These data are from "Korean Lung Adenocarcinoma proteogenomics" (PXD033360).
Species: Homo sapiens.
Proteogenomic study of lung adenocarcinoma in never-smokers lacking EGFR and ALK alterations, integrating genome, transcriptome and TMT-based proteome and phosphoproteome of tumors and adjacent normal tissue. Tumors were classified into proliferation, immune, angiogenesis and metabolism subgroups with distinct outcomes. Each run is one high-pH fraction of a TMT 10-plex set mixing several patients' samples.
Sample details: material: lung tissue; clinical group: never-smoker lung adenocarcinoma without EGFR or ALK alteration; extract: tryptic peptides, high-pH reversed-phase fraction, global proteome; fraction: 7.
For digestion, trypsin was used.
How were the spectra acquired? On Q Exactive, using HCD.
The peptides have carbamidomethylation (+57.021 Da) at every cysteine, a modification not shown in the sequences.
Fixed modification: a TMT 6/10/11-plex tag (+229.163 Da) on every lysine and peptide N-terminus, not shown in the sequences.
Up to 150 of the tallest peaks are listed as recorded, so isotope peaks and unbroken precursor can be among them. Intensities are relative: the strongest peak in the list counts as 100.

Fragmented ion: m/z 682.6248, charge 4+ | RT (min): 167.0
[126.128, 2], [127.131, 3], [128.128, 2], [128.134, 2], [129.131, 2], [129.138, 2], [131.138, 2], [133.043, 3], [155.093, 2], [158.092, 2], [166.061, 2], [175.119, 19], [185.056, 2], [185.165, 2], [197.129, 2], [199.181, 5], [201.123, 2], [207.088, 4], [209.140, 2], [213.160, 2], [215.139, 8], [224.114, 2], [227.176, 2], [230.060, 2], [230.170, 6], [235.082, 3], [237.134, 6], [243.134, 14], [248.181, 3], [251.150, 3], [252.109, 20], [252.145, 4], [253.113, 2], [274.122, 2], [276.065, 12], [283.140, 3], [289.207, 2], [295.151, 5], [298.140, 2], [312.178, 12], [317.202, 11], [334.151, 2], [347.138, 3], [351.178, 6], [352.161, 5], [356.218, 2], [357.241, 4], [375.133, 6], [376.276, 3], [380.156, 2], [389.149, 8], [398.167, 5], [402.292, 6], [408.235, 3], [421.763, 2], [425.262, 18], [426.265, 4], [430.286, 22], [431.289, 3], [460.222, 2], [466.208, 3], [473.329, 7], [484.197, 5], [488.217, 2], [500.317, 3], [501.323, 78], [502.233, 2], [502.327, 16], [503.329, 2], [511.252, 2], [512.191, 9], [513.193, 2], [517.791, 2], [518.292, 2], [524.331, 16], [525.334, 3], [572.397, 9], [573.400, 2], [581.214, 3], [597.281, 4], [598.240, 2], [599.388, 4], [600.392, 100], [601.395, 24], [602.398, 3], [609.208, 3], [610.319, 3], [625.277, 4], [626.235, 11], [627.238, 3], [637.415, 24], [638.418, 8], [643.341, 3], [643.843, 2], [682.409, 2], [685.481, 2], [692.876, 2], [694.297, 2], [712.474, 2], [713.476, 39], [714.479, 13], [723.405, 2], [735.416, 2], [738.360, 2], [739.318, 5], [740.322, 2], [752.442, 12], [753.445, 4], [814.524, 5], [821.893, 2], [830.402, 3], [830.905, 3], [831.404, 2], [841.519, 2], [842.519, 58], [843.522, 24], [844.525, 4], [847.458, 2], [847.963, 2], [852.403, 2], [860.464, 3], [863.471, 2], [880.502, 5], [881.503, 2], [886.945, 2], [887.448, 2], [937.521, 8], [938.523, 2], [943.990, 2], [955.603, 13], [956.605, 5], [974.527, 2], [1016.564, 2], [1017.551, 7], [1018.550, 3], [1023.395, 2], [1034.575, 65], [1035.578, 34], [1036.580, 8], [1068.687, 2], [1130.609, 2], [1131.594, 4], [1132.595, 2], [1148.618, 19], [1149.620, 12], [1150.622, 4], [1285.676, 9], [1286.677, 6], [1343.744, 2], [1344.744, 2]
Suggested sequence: SIAVLELICDVHNPGQDLVIHR 0.99
Modifications: only the fixed ones
Formula: C117[13C]4H200N33[15N]O35S
Precursor mass error: -1.5 ppm
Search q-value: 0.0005
Measured neutral mass: 2726.470 Da
Residues the ladder does not order: C9-D10
Ion assignments: 126.128 = tag reporter; 127.131 = tag reporter; 128.128 = tag reporter; 128.134 = tag reporter; 129.131 = tag reporter; 129.138 = tag reporter; 131.138 = tag reporter; 133.043 = C(cam) immonium; 158.092 = y1-17; 175.119 = y1; 185.165 = VL-28 internal; 199.181 = LI-28 internal; 209.140 = VH-28 internal; 213.160 = VL internal; 215.139 = LE-28 internal; 224.114 = HN-28 internal; 227.176 = LI internal; 230.170 = cleaved tag; 237.134 = VH internal; 243.134 = LE internal; 251.150 = IH internal; 252.109 = HN internal; 253.113 = HN internal isotope; 274.122 = IC internal; 276.065 = CD internal; 283.140 = PGQ internal; 289.207 = a1; 295.151 = y2-17; 312.178 = y2; 317.202 = b1; 351.178 = VHN internal; 352.161 = DVH internal; 356.218 = LEL internal; 375.133 = CDV internal; 389.149 = ICD internal; 398.167 = PGQD internal; 402.292 = a2; 408.235 = y3-17; 425.262 = y3; 426.265 = y3 isotope; 430.286 = b2; 431.289 = b2 isotope; 473.329 = a3; 488.217 = ICDV internal; 501.323 = b3; 502.233 = LICD internal; 502.327 = b3 isotope; 503.329 = b3 2nd isotope; 511.252 = PGQDL internal; 512.191 = CDVH internal; 513.193 = CDVH internal isotope; 517.791 = y9^2; 518.292 = y9^2 isotope; 524.331 = y4; 525.334 = y4 isotope; 572.397 = a4; 573.400 = a4 isotope; 600.392 = b4; 601.395 = b4 isotope; 602.398 = b4 2nd isotope; 610.319 = PGQDLV internal; 637.415 = y5; 638.418 = y5 isotope; 643.341 = y11^2; 643.843 = y11^2 isotope; 685.481 = a5; 692.876 = y12^2; 713.476 = b5; 714.479 = b5 isotope; 735.416 = y6-17; 752.442 = y6; 753.445 = y6 isotope; 814.524 = a6; 821.893 = y14-17^2; 830.402 = y14^2; 830.905 = y14^2 isotope; 831.404 = y14^2 2nd isotope; 842.519 = b6; 843.522 = b6 isotope; 844.525 = b6 2nd isotope; 847.458 = b13^2; 847.963 = b13^2 isotope; 863.471 = y7-17; 880.502 = y7; 881.503 = y7 isotope; 886.945 = y15^2; 887.448 = y15^2 isotope; 937.521 = y8; 938.523 = y8 isotope; 955.603 = b7; 956.605 = b7 isotope; 1016.564 = y9-18; 1017.551 = y9-17; 1018.550 = y9-17 isotope; 1034.575 = y9; 1035.578 = y9 isotope; 1036.580 = y9 2nd isotope; 1068.687 = b8; 1130.609 = y10-18; 1131.594 = y10-17; 1132.595 = y10-17 isotope; 1148.618 = y10; 1149.620 = y10 isotope; 1150.622 = y10 2nd isotope; 1285.676 = y11; 1286.677 = y11 isotope; 1343.744 = b10; 1344.744 = b10 isotope